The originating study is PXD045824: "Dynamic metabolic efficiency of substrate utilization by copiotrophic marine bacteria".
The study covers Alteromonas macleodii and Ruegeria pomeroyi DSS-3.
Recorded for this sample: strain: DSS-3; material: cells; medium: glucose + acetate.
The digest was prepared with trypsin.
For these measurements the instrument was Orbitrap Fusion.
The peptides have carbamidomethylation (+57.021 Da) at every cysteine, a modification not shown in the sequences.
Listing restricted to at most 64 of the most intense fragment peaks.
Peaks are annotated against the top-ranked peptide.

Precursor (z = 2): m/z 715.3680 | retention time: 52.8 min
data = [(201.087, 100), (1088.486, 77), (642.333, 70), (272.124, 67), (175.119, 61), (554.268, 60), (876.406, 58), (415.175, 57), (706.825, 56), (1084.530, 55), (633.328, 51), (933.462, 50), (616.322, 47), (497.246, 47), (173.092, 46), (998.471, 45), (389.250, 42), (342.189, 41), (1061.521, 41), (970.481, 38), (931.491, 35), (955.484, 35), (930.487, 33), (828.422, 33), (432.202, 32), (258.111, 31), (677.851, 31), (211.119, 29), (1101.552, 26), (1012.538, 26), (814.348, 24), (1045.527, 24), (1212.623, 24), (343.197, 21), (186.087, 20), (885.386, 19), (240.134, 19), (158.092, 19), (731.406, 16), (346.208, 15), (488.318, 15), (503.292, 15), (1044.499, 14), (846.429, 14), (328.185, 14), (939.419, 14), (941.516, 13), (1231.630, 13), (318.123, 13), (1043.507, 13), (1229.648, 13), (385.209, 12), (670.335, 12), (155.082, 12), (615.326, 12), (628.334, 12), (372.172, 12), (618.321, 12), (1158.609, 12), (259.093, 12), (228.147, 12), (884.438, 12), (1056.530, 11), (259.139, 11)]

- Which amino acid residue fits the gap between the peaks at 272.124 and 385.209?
  It works out to 113.085, which fits leucine or isoleucine (L/I) (residue mass 113.084).

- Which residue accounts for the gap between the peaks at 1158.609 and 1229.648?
  Gap 71.039: alanine (A), residue mass 71.037.

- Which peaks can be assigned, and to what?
  y4 = 346.208, y10 = 1045.527, y11 +L = 1158.609, y12 +A = 1229.648, y12(2+) = 615.326, b2 +AE = 201.087, b3 +A = 272.124, b4 +L = 385.209, b9 = 955.484, b10 +E = 1084.530, b11 +K = 1212.623, b12(2+) +A = 642.333, b13(2+) +A = 677.851, b12-18(2+) = 633.328, a2 = 173.092, a10 = 1056.530

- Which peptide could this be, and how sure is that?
  AEALADRVEEKAAG (99%)
Probable co-eluting peptide: NARPDMEALPCR (2+, m/z 715.34): y1 = 175.119, b2 = 186.087, b3 = 342.189, y3 = 432.202, b5 = 554.268, y5 = 616.322, b7 = 814.348, y7 = 876.406, b8 = 885.386, b9 = 998.471, y9 = 1088.486